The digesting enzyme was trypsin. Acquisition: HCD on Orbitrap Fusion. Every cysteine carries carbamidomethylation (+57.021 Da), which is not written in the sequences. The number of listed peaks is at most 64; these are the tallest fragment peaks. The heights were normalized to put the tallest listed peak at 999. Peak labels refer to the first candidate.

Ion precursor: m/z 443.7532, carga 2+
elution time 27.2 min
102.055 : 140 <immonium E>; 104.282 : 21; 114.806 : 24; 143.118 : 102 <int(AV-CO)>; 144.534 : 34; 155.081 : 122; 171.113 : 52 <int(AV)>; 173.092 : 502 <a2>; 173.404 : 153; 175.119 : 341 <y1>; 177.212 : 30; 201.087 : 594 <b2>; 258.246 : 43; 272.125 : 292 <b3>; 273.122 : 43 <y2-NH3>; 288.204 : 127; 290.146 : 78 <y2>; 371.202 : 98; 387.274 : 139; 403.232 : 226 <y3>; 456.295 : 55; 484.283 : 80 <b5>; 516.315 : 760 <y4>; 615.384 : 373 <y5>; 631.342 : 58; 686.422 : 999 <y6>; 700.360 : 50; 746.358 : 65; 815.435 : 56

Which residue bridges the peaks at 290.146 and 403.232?
It works out to 113.086, which fits leucine or isoleucine (L/I) (residue mass 113.084).

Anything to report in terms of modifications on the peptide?
No, none to report.

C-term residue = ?
R, that is, arginine.

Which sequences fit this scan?
1. AEAVLLDR - 99%

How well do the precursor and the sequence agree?
Using the theoretical m/z of 443.7533, one obtains an error of -0.2 ppm.

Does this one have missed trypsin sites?
There are none.

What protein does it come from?
Protease HtpX (htpX, A0A0D8FXM4), residues 206 to 213.

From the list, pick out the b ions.
b2, b3 and b5.